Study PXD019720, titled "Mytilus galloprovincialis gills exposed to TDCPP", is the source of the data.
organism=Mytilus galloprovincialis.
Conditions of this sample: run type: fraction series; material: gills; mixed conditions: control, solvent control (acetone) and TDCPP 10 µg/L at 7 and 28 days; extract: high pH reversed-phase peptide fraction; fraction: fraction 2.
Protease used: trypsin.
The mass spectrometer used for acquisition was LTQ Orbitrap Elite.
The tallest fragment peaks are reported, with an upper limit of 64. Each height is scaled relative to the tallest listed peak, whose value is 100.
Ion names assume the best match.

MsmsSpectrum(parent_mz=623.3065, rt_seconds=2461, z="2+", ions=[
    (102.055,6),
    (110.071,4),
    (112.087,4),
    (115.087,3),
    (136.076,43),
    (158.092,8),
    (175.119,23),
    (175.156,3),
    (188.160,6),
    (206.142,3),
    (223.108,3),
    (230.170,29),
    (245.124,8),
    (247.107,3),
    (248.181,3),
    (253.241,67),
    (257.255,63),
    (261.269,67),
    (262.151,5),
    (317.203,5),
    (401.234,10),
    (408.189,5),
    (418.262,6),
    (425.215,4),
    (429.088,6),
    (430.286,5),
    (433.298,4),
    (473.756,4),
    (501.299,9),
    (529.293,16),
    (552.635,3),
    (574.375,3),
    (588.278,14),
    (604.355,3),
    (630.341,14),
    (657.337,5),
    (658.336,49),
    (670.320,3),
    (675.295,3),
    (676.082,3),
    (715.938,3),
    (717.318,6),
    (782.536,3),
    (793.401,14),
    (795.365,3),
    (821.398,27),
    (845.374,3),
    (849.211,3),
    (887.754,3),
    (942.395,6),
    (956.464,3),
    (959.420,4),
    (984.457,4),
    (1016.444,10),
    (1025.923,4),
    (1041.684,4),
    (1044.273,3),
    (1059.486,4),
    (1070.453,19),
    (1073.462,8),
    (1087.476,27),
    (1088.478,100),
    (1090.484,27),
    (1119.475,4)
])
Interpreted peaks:
* 102.055 = immonium E
* 112.087 = immonium R-NH3
* 136.076 = immonium Y
* 158.092 = y1-NH3
* 175.119 = y1
* 230.170 = tag ion
* 245.124 = y2-NH3
* 262.151 = y2
* 401.234 = b2
* 408.189 = y3-NH3
* 425.215 = y3
* 501.299 = a3
* 529.293 = b3
* 588.278 = y4
* 630.341 = a4
* 658.336 = b4
* 717.318 = y5
* 793.401 = a5
* 821.398 = b5
* 845.374 = y6
* 942.395 = y7-NH3
* 956.464 = a6
* 959.420 = y7
* 984.457 = b6
Best candidate: [+229.1629]-GNQEYYSR
Conf.: 0.99
PTMs: a TMT 6/10/11-plex tag on the N-terminus
Chemical formula: C51[13C]4H81N14[15N]O18
Monoisotopic mass: 1244.5989 Da
Bonds covered: 7 of 7
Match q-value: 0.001
Precursor neutral mass: 1244.598 Da
Stretches of unproven order: none